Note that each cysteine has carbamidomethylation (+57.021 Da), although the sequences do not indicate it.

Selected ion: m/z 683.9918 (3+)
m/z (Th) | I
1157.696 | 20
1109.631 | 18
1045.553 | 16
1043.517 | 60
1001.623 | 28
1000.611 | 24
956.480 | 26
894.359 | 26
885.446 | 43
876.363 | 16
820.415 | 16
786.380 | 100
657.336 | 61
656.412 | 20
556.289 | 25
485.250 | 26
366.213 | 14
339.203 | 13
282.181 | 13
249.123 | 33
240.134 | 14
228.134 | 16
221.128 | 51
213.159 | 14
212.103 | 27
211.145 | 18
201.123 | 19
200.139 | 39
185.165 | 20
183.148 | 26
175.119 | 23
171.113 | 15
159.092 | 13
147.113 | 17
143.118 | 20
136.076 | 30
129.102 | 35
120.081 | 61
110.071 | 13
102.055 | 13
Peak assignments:
* 175.119 = y1 +R
* 485.250 = y3 +FY
* 556.289 = y4 +A
* 657.336 = y5 +T
* 786.380 = y6 +E
* 885.446 = y7 +V
* 956.480 = y8 +A
* 1043.517 = y9 +S
* 249.123 = b2 +TF
* 894.359 = b9
* 876.363 = b9-H2O
* 221.128 = a2
* 143.118 = int(GI-CO)
* 171.113 = int(GI)
* 201.123 = int(IS)
* 102.055 = imm(E)
* 120.081 = imm(F)
* 136.076 = imm(Y)
Top candidate: TFMGEEAAGISAVETAFYR
Estimated confidence: high
Alternative assignments: -
Modified residues: none; Chemical formula: C91H136N22O30S; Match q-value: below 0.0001; Neutral mass: 2048.954 Da; Order not shown by the fragments: T1-F2, M3-G9, F17-Y18

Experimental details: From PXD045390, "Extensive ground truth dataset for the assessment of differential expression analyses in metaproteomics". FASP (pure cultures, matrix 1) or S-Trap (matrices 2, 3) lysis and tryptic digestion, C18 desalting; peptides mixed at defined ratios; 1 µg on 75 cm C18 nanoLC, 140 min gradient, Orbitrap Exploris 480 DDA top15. The proteins underwent trypsin digestion. Instrument: Orbitrap Exploris 480 (fragmentation by HCD).